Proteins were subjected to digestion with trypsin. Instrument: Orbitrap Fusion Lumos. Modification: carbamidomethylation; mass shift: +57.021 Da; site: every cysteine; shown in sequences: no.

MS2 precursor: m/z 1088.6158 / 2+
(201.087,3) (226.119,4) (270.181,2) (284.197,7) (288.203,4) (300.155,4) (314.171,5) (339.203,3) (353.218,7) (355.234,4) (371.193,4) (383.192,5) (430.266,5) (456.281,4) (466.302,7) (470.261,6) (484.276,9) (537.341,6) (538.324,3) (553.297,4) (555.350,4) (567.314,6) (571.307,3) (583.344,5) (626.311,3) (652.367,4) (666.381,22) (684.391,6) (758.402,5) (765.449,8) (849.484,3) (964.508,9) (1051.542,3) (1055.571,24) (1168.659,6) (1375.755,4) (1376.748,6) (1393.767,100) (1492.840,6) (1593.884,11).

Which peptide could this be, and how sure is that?
- GLIAEVTVPQLPSLNVDSPVK (confidence 99%)

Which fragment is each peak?
430.266: y4, 758.402: y7, 1055.571: y10, 1168.659: y11, 1393.767: y13, 1492.840: y14, 1593.884: y15, 284.197: b3, 355.234: b4, 484.276: b5, 583.344: b6, 684.391: b7, 1375.755: y13-H2O, 1376.748: y13-NH3, 666.381: b7-H2O, 765.449: b8-H2O, 456.281: a5, 555.350: a6, 201.087: AE internal, 226.119: PQ internal, 300.155: AEV internal, 314.171: IAE internal, 339.203: PQL internal, 626.311: PSLNVD internal